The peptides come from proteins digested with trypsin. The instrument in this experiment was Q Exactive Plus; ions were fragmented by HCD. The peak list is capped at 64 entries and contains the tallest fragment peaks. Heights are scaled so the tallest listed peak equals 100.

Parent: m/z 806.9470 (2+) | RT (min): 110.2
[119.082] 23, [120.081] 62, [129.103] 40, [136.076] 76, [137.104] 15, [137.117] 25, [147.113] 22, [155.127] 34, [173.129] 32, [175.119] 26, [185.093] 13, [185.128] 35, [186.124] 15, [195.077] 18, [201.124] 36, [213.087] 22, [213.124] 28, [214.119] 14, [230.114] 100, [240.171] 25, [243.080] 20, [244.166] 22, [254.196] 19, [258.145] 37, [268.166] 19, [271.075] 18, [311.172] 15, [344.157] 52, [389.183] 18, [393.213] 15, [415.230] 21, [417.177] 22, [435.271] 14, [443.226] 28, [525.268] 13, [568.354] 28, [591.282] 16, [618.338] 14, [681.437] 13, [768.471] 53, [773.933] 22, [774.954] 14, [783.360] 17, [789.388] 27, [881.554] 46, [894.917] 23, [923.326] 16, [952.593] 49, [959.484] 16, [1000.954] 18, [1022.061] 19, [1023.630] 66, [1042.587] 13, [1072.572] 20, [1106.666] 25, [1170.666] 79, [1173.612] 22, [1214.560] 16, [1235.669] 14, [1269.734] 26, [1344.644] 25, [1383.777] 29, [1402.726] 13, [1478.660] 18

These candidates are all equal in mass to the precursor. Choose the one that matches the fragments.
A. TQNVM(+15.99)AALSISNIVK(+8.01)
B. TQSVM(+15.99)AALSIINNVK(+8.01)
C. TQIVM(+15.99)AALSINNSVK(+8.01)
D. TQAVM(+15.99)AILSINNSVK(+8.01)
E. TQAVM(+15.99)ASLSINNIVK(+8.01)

A. Matches among the b and y ions: 14 for A, 4 for B, 4 for C, 4 for D and 4 for E.

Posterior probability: 0.99
Labelled peaks: 137.117 [y1-H2O]; 155.127 [y1]; 213.087 [b2-NH3]; 230.114 [b2]; 254.196 [y2]; 344.157 [b3]; 389.183 [internal VM(+15.99)AA]; 415.230 [a4]; 443.226 [b4]; 568.354 [y5]; 681.437 [y6]; 768.471 [y7]; 881.554 [y8]; 952.593 [y9]; 1023.630 [y10]; 1106.666 [y11-CH4SO]; 1170.666 [y11]; 1269.734 [y12]; 1383.777 [y13]